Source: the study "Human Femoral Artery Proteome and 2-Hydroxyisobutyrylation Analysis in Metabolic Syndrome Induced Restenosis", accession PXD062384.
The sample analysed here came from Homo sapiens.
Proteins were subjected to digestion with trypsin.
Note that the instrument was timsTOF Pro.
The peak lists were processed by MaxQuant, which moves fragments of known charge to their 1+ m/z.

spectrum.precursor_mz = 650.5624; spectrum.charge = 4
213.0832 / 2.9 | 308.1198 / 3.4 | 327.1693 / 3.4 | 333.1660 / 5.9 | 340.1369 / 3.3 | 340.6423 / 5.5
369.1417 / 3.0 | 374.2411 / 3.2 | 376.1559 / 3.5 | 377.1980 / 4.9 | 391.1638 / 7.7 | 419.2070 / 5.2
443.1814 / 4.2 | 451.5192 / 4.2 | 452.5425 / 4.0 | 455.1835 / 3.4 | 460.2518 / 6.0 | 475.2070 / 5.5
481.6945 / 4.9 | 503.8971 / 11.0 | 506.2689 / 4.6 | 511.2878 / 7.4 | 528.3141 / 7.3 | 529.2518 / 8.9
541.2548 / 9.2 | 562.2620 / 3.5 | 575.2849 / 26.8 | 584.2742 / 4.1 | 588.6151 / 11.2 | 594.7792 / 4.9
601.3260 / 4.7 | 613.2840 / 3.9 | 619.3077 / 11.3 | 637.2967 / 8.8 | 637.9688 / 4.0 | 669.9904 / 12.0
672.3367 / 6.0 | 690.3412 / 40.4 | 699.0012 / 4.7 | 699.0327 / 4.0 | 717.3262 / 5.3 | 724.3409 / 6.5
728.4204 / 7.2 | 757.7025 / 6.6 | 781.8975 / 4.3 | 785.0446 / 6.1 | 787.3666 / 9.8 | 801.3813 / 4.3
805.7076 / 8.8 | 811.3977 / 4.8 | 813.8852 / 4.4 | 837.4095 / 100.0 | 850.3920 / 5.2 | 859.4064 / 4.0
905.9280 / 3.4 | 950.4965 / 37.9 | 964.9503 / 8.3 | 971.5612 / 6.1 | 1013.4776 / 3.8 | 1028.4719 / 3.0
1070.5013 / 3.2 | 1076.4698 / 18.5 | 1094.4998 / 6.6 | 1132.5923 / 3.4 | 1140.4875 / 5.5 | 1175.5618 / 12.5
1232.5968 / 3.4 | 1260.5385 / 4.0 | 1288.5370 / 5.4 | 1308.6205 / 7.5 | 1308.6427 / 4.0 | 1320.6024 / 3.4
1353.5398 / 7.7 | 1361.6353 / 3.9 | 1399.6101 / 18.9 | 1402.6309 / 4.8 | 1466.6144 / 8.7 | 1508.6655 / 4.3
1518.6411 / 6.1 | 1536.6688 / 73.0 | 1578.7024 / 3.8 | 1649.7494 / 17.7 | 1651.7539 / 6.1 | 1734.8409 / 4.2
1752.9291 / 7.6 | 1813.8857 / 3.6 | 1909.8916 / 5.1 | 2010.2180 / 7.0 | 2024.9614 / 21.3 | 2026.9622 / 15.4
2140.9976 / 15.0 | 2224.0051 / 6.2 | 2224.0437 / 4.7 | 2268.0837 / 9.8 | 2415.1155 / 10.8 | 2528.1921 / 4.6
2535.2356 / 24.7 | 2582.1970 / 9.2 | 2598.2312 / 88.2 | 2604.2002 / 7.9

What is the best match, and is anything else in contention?
AIM(ox)KDPDDHTVC(cam)HLLFANQTEK
Estimated confidence: high, 99%
Alternative assignments: -

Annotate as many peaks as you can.
837.4095 -> y(7) | 1536.6688 -> b(13) | 690.3412 -> y(6) | 950.4965 -> y(8) | 575.2849 -> b(5) | 2024.9614 -> y(17) | 1399.6101 -> b(12) | 1649.7494 -> b(14) | 619.3077 -> y(5) | 2415.1155 -> y(20) | 2268.0837 -> y(19) | 787.3666 -> b(7) | 637.2967 -> b(16)+++ | 805.7076 -> y(20)+++ | 391.1638 -> M(ox)KD internal | 511.2878 -> b(5)-CH4SO | 1518.6411 -> b(13)-H2O | 672.3367 -> b(6) | 460.2518 -> b(4) | 1140.4875 -> b(10) | 419.2070 -> y(7)++ | 1909.8916 -> b(16) | 377.1980 -> y(3) | 699.0012 -> b(18)+++ | 2528.1921 -> y(21) | 1508.6655 -> a(13) | 443.1814 -> b(8)-NH3++ | 1070.5013 -> y(18)++ | 374.2411 -> LLF internal

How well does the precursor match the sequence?
The error is -0.1 ppm, given a calculated m/z of 650.5624.